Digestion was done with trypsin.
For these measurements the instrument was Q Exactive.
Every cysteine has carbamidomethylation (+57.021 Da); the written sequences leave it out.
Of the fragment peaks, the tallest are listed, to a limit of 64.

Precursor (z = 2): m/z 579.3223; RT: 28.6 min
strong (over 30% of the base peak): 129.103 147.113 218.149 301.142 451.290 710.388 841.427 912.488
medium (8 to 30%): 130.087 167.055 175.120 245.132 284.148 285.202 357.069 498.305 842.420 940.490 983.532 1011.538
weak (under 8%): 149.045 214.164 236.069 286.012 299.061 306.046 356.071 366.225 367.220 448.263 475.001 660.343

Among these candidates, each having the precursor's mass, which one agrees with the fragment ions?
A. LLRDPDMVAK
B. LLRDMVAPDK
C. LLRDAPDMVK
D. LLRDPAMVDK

Candidate A, LLRDPDMVAK.

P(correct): 99%
Explained peaks: 129.103: y1-H2O, 130.087: y1-NH3, 147.113: y1, 218.149: y2, 448.263: y4, 498.305: b4, 660.343: y6, 710.388: b6, 841.427: b7, 940.490: b8, 983.532: a9, 1011.538: b9